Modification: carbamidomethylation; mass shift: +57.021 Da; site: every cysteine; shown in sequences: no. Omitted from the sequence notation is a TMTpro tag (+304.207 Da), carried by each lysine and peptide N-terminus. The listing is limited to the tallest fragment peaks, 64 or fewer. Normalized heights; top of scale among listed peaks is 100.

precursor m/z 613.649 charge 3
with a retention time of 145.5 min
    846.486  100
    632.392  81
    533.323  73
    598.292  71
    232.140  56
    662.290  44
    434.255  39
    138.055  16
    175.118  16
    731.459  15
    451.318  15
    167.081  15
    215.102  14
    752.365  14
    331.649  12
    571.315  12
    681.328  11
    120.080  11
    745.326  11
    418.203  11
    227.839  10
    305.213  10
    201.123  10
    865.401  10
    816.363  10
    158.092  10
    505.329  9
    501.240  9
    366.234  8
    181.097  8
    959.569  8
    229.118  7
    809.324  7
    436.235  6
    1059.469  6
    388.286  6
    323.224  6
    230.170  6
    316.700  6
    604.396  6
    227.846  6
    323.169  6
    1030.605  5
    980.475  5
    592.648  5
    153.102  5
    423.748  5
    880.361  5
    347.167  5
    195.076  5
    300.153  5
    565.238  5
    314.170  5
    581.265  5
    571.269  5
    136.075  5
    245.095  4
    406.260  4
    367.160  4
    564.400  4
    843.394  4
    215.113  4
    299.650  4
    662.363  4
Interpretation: EVVVDLAM(ox)PM(ox)ADGR
Conf.: confident, 99%
Calculated monoisotopic mass: 1837.9239 Da
Explained intensity: 74%
Bonds covered: 13 of 13
Species: Homo sapiens
Order not fixed by the main ion series: none
Peak labels:
y1-NH3 158.092
y1 175.118
internal DL-CO 201.123
internal VD 215.102
y2-NH3 215.113
internal DL 229.118
y2 232.140
internal M(ox)P 245.095
y6-CH4SO²⁺ 299.650
internal DLA 300.153
cleaved tag 305.213
internal VVD 314.170
y6²⁺ 331.649
y3 347.167
a1 406.260
y4 418.203
b1 434.255
y5-CH4SO 501.240
a2 505.329
b2 533.323
y5 565.238
y6-CH4SO 598.292
a3 604.396
b3 632.392
y6 662.290
b4 731.459
y7-CH4SO 745.326
y7 809.324
y8-CH4SO 816.363
b5 846.486
y8 880.361
b6 959.569
b7 1030.605

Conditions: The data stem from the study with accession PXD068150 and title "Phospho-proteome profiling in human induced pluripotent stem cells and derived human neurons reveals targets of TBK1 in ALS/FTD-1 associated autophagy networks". Origin (species): Homo sapiens. Experimental condition: method: TMTpro 18-plex, Orbitrap HCD MS2. For digestion, trypsin was used. Fragmentation by HCD.